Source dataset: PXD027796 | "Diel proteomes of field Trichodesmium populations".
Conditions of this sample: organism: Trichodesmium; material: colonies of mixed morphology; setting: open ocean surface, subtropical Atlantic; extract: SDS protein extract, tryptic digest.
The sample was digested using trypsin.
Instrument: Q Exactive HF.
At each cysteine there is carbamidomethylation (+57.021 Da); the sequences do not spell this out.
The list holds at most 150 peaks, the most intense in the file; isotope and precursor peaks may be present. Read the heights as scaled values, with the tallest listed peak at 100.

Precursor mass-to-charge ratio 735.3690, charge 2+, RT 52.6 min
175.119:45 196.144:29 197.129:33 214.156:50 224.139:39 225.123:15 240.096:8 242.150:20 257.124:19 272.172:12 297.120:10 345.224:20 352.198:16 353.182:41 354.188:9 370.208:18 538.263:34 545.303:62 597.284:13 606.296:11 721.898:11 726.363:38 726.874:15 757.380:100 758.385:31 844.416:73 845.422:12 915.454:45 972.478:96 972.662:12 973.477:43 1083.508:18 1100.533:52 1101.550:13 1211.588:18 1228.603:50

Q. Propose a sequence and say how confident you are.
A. QLQQGASPDAEAVR
Estimated confidence: confident

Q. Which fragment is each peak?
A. 175.119 y1, 214.156 a2, 224.139 b2-H2O, 225.123 b2-NH3, 242.150 b2, 257.124 internal-QQ, 345.224 y3, 352.198 b3-H2O, 353.182 b3-NH3, 354.188 b3-NH3 iso1, 370.208 b3, 538.263 b5-NH3, 545.303 y5, 726.363 p-H2O 2+, 757.380 y7, 758.385 y7 iso1, 844.416 y8, 845.422 y8 iso1, 915.454 y9, 972.478 y10, 973.477 y10 iso1, 1083.508 y11-NH3, 1100.533 y11, 1228.603 y12

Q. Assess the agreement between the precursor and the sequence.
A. m/z calculated: 735.3708. Resulting error: -2.4 ppm.